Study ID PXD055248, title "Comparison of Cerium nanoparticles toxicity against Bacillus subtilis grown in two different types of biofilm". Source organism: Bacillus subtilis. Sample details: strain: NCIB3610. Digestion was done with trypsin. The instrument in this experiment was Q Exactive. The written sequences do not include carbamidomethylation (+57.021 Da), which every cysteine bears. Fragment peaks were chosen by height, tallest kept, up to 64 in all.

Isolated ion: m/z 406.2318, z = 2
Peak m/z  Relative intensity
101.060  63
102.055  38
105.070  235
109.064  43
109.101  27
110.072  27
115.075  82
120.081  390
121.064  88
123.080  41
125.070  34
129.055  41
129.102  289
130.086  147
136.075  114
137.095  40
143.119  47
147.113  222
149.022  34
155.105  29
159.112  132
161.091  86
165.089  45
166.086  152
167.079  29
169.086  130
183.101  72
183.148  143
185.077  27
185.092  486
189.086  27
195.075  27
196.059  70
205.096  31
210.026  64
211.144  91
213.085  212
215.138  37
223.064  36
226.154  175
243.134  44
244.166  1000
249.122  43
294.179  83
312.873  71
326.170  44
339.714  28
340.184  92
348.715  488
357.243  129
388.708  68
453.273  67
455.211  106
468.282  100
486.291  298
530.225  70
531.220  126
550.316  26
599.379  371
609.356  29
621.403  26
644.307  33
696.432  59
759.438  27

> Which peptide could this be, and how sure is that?
DPIEIPK (confidence 99%)

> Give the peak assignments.
immonium E at 102.06, y1-H2O at 129.10, y1-NH3 at 130.09, y1 at 147.11, int. PI-CO at 183.15, a2 at 185.09, b2-H2O at 195.08, int. PI at 211.14, b2 at 213.09, int. IE-CO at 215.14, y2-H2O at 226.15, int. IE at 243.13, y2 at 244.17, b3 at 326.17, y6-H2O^2 at 339.71, int. PIE at 340.18, y6^2 at 348.72, y3 at 357.24, int. PIEI at 453.27, b4 at 455.21, y4-H2O at 468.28, y4 at 486.29, y5 at 599.38, y6 at 696.43

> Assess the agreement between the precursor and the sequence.
Computed m/z 406.2316, giving +0.4 ppm error.

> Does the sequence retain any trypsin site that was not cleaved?
There are none.